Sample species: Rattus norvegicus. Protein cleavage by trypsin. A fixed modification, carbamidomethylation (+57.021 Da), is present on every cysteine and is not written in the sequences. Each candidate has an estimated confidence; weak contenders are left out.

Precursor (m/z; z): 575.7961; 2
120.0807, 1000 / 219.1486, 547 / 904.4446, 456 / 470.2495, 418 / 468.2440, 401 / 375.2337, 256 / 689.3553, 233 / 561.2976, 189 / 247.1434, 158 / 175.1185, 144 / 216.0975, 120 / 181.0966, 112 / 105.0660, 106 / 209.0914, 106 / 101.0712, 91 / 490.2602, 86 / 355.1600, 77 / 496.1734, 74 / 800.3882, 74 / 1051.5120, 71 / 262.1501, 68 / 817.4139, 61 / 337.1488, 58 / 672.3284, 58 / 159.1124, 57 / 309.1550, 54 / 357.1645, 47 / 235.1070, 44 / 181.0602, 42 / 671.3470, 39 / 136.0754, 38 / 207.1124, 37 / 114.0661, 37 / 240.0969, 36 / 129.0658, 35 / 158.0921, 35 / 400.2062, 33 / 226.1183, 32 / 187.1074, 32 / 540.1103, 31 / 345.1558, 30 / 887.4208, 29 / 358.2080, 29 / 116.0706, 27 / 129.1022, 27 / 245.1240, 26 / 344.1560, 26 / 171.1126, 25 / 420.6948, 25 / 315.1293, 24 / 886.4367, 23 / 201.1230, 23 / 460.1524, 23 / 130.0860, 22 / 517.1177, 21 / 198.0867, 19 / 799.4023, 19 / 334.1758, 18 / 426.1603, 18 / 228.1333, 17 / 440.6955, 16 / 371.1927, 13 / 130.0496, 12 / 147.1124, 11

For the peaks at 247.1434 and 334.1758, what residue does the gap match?
Taking the difference yields 87.0324, in agreement with serine (S), residue mass 87.0320.

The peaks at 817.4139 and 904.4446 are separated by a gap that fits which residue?
The gap comes to 87.0307. The residue that fits is serine (S), residue mass 87.0320.

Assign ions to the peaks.
175.1185 [y1]; 262.1501 [y2]; 375.2337 [y3]; 490.2602 [y4]; 561.2976 [y5]; 689.3553 [y6]; 817.4139 [y7]; 904.4446 [y8]; 1051.5120 [y9]; 247.1434 [b2]; 334.1758 [b3]; 158.0921 [y1-NH3]; 245.1240 [y2-NH3]; 358.2080 [y3-NH3]; 671.3470 [y6-H2O]; 672.3284 [y6-NH3]; 799.4023 [y7-H2O]; 800.3882 [y7-NH3]; 400.2062 [y7-H2O^2+]; 886.4367 [y8-H2O]; 887.4208 [y8-NH3]; 219.1486 [a2]; 198.0867 [internal SQ-H2O]; 201.1230 [internal LS]; 207.1124 [internal FS-CO]; 216.0975 [internal SQ]; 235.1070 [internal FS]; 315.1293 [internal QAD]; 344.1560 [internal SQQ]; 101.0712 [immonium Q]; 120.0807 [immonium F]

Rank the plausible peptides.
{"VFSQQADLSR": "firm"}

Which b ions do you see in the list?
b2 and b3.

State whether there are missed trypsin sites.
No missed sites.